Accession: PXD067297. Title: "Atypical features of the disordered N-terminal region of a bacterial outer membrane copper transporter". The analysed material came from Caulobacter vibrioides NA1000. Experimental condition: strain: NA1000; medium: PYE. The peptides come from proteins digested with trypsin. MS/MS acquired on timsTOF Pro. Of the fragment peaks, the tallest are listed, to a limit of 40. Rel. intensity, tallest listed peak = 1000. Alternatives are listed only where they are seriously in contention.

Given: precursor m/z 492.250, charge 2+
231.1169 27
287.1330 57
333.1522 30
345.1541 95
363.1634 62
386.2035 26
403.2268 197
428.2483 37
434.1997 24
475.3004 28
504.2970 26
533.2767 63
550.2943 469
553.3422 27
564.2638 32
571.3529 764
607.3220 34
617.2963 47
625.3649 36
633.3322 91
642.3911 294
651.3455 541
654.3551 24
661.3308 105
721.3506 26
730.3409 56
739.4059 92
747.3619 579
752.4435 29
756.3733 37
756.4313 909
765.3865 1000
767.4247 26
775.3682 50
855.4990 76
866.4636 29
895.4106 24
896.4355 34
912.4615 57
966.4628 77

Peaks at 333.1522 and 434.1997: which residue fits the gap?
The gap is 101.0475, which matches threonine (T), residue mass 101.0477.

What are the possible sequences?
AFNTFVER
Posterior probability: 0.99

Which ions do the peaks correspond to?
y3 403.23 | y4 550.29 | y5 651.35 | y6 765.39 | y7 912.46 | b3 333.15 | b4 434.20 | y2-NH3 287.13 | y3-NH3 386.20 | y4-NH3 533.28 | y5-H2O 633.33 | y6-H2O 747.36 | y7-NH3 895.41 | internal-FNT-H2O 345.15 | internal-FNT 363.16

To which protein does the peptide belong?
3-oxoacyl-(Acyl-carrier-protein) synthase III (CCNA_01509, A0A0H3C9K7), residues 26 to 33.

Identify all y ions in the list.
y3, y4, y5, y6 and y7.

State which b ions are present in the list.
b3 and b4.

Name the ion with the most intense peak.
The peak at m/z 765.3865 is assigned to y6, which represents the last 6 residues (NTFVER), charge 1+.